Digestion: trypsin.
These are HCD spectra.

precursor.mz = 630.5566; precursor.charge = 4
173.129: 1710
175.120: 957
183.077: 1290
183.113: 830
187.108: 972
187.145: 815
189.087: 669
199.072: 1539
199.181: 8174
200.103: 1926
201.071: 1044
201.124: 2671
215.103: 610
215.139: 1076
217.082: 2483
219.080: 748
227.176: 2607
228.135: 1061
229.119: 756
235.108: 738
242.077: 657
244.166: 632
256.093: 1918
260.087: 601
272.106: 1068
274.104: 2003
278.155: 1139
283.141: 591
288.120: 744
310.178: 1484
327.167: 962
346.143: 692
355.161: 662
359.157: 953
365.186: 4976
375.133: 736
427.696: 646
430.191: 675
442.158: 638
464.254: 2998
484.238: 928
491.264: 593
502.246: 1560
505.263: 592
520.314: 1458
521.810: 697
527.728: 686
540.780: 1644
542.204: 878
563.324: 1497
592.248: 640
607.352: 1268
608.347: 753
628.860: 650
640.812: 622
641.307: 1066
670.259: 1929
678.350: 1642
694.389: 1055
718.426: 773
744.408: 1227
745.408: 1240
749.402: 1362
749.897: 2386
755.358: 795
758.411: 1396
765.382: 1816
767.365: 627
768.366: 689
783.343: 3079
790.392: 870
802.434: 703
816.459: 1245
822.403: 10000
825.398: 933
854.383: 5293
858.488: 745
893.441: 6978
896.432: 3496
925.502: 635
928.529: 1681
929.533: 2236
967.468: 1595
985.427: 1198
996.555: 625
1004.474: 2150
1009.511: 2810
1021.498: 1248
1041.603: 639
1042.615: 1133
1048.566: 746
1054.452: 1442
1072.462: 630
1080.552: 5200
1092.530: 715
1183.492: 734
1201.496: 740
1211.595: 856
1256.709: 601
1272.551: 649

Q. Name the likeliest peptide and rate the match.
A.
  LISGEHMGALAMSEAQAGSDVVSMK [0.99]

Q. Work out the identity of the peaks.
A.
173.129 → IS-CO internal
183.113 → IS-H2O internal
187.108 → VS internal
189.087 → SE-CO internal
199.072 → SE-H2O internal
199.181 → a2
200.103 → AQ internal
201.071 → MS-H2O internal
201.124 → IS internal
215.103 → DV internal
217.082 → SE internal
219.080 → MS internal
227.176 → b2
242.077 → GSD-H2O internal
256.093 → SGE-H2O internal
260.087 → GSD internal
274.104 → SGE internal
278.155 → y2
288.120 → SEA internal
359.157 → GSDV internal
365.186 → y3
464.254 → y4
502.246 → y10-H2O²⁺
505.263 → b10²⁺
540.780 → b11²⁺
563.324 → y5
640.812 → b13-H2O²⁺
678.350 → y6
765.382 → y7
768.366 → b7
822.403 → y8
825.398 → b8
893.441 → y9
896.432 → b9
1004.474 → y10-NH3
1009.511 → b10
1021.498 → y10
1080.552 → b11
1092.530 → y11
1211.595 → b12

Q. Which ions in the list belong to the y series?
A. y2, y3, y4, y5, y6, y7, y8, y9, y10 and y11.